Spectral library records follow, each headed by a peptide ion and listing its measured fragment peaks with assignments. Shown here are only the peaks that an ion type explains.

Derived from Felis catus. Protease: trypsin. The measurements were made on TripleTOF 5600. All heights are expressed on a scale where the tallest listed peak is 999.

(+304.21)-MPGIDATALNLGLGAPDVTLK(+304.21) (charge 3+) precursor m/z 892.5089
1441.770;40 = b12-NH3,
1401.761;58 = b11,
1288.683;63 = b10,
1174.630;51 = b9,
1104.653;145 = y8,
1061.565;271 = b8,
1043.539;262 = b8-H2O,
990.520;78 = b7,
976.591;390 = y6,
972.512;170 = b7-H2O,
889.480;143 = b6,
879.530;40 = y5,
818.450;112 = b5,
764.517;72 = y4,
703.403;165 = b4,
665.463;109 = y3,
590.329;70 = b3,
564.402;137 = y2,
451.315;382 = y1,
436.252;999 = b1,
408.259;96 = a1,
383.194;155 = PGID internal,
341.147;38 = GAPD internal,
305.210;156 = intact tag,
299.169;53 = ALN internal,
285.157;56 = NLG internal,
228.135;160 = GLG internal
Confidence: firm

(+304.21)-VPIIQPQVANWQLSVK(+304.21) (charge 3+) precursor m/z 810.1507
1064.623;94 = y6,
878.549;81 = y5,
861.547;110 = y5-NH3,
855.551;193 = b5,
727.509;186 = b4,
637.415;99 = y3,
614.427;112 = b3,
550.387;124 = y2,
510.267;128 = PQVAN internal,
452.286;137 = PIIQ internal,
451.317;689 = y1,
404.277;999 = b1,
376.289;64 = a1,
305.209;223 = intact tag,
159.093;270 = Imm-W
Confidence: firm

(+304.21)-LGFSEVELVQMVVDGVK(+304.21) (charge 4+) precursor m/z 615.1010
1179.658;160 = b8,
1066.572;355 = b7,
937.524;228 = b6,
920.576;43 = y6,
838.457;648 = b5,
821.509;125 = y5,
820.452;89 = b5-H2O,
810.471;56 = y12²⁺,
803.506;42 = y5-H2O,
722.430;182 = y4,
709.407;131 = b4,
691.401;121 = b4-H2O,
622.388;231 = b3,
607.409;295 = y3,
594.386;112 = a3,
590.332;56 = y8²⁺,
550.379;93 = y2,
475.317;388 = b2,
451.314;999 = y1,
418.294;411 = b1,
390.300;67 = a1,
359.172;98 = VQM internal,
342.201;65 = VEL internal,
341.219;69 = LVQ internal,
305.210;154 = intact tag,
272.125;58 = VDG internal,
260.104;59 = QM internal,
243.133;58 = EL internal,
231.115;43 = MV internal,
229.120;150 = EV internal,
228.134;174 = VQ internal,
215.140;63 = EL-CO internal,
215.103;44 = VD internal,
213.160;64 = LV internal,
203.120;48 = MV-CO internal,
201.122;62 = EV-CO internal,
185.165;60 = LV-CO internal,
104.053;38 = Imm-M,
102.055;60 = Imm-E
Confidence: firm